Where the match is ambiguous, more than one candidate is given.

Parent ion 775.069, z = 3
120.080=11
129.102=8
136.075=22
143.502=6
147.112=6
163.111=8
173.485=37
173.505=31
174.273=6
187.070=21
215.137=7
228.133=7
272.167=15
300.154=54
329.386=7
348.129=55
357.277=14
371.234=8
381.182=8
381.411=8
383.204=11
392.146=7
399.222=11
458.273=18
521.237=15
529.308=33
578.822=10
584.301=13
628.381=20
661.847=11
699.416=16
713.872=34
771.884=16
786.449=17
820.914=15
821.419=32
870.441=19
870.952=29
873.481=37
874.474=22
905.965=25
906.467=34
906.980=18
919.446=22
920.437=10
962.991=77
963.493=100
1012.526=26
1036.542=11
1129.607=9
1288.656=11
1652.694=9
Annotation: 272.167 -> y2+; 371.234 -> y3+; 458.273 -> y4+; 529.308 -> y5+; 628.381 -> y6+; 699.416 -> y7+; 786.449 -> y8+; 873.481 -> y9+; 1036.542 -> y10+; 820.914 -> y16++; 870.441 -> y17++; 905.965 -> y18++; 962.991 -> y19++; 1012.526 -> y20++; 187.070 -> b2+; 300.154 -> b3+; 399.222 -> b4+; 584.301 -> b6+; 919.446 -> b9+; 1129.607 -> b11+; 136.075 -> immonium Y; 906.467 -> y18++ M+1; 963.493 -> y19++ M+1
Assignment: DALVNAVVDPLSAYSSAVASVPR + a sodium ion in place of a proton (+21.982 Da) (site open)
Chance of being right: 90%
Protein: SEC24 homolog B, COPII coat complex component (Sec24b, Q80ZX0); Protein positions: 1023-1045; Observed mass: 2322.185 Da

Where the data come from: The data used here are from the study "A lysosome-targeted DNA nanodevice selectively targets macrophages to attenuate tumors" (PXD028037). The sample originates from Mus musculus. Cells lysed in 4% sodium deoxycholate, reduced with DTT, alkylated with iodoacetamide, trypsin digested overnight, SDC removed by TFA precipitation, desalted on Oasis HLB µElution plate; LC-MS/MS on Orbitrap Fusion Lumos. The digesting enzyme was trypsin. Which instrument and fragmentation? Orbitrap Fusion Lumos and HCD.